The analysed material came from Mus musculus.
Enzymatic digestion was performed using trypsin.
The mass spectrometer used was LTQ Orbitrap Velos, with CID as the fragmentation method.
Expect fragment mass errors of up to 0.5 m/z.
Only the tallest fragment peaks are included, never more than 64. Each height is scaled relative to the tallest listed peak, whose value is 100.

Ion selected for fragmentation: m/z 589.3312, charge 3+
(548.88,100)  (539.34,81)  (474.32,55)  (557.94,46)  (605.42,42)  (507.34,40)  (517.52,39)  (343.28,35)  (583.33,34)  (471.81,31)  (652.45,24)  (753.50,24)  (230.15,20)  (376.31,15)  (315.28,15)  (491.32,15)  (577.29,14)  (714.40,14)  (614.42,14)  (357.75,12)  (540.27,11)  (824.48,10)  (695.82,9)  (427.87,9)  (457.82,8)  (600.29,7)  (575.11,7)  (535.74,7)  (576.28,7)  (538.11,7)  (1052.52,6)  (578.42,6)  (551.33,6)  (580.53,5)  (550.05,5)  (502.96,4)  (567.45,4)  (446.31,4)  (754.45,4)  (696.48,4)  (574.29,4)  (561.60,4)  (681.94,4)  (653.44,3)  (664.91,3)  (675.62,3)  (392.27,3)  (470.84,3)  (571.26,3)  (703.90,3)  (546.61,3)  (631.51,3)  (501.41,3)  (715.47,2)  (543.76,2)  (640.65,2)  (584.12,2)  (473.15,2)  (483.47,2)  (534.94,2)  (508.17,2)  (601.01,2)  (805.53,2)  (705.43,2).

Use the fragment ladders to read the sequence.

A precursor at m/z 589.3312 with charge 3+ means a neutral mass of 1764.972 Da.

y ladder, starting at 19.018 for water plus a proton, read from the C-terminus:
y1 376.31: +357.29 = K(+229.16)
y2 539.34: +163.03 = Y
y3 652.45: +113.11 = L/I
y4 753.50: +101.05 = T
y5 824.48: +70.98 = A
y6 1052.52: +228.04 = C(+125.05)
MH+ exceeds the last y ion by 713.46, corresponding to a stretch of undetermined residues

We read the b series from the N-terminus, starting from a proton (1.007):
b? 577.29: +576.28 = a stretch of undetermined residues
b? 714.40: +137.11 = H

That gives (576.28 Da)HC[Nethylmaleimide]ATLYK[TMT6plex]; these steps do not settle the rest. Each L may be isoleucine.

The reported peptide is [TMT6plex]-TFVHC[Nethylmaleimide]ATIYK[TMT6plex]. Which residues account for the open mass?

[TMT6plex]-TFV accounts for the 576.28 gap (calc. 576.347).
The whole peptide comes to 1764.964 Da, against 1764.972 measured.

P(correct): 0.99
Labelled peaks: b4(2+) at 357.75 | y1 at 376.31 | b5(2+) at 471.81 | b6(2+) at 507.34 | y2 at 539.34 | y2 iso1 at 540.27 | b7-H2O(2+) at 548.88 | b7(2+) at 557.94 | b3 at 577.29 | b3 iso1 at 578.42 | prec-H2O(3+) at 583.33 | b8-H2O(2+) at 605.42 | b8(2+) at 614.42 | y3 at 652.45 | y3 iso1 at 653.44 | b9(2+) at 695.82 | b4 at 714.40 | b4 iso1 at 715.47 | y4 at 753.50 | y4 iso1 at 754.45 | y5 at 824.48 | y6 at 1052.52